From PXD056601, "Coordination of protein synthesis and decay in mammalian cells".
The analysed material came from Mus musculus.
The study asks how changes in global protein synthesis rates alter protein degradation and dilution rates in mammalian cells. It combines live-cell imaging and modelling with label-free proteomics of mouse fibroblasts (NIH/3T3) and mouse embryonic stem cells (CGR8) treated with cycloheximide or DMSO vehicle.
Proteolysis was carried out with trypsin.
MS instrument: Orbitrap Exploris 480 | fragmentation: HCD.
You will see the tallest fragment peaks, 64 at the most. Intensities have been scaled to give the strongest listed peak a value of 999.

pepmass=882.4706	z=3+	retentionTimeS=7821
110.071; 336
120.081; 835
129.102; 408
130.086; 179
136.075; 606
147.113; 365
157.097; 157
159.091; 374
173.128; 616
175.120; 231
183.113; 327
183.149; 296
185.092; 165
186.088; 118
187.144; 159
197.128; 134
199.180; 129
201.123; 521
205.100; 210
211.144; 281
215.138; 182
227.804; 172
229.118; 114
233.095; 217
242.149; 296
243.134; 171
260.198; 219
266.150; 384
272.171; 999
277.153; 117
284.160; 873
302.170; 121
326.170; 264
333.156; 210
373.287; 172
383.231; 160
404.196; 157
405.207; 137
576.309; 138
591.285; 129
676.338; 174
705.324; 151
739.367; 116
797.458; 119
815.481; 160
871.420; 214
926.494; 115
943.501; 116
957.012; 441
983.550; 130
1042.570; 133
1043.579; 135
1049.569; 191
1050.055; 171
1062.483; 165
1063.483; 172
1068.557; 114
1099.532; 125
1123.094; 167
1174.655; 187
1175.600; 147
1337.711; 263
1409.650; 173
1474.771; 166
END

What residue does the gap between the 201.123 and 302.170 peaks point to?
A difference of 101.047 is observed; it matches threonine (T), residue mass 101.048.

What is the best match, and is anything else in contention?
VTTVFGQPLDLHYMNNELSILLK
Confidence: 99%

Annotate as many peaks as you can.
110.071  imm H
120.081  imm F
129.102  y(1)-H2O
130.086  y(1)-NH3
136.075  imm Y
147.113  y(1)
173.128  a(2)
183.113  b(2)-H2O
183.149  int PL-CO
186.088  int GQ
187.144  y(3)++
201.123  b(2)
211.144  int PL
215.138  int EL-CO
229.118  int LD
243.134  int EL
260.198  y(2)
284.160  b(3)-H2O
302.170  b(3)
326.170  int PLD
333.156  int FGQ
373.287  y(3)
383.231  b(4)-H2O
576.309  int PLDLH
926.494  b(9)-NH3
957.012  y(16)++
1049.569  y(18)++
1123.094  y(19)++
1174.655  y(10)
1337.711  y(11)
1474.771  y(12)

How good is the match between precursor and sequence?
The m/z should be 882.4718 in theory, so the error is -1.3 ppm.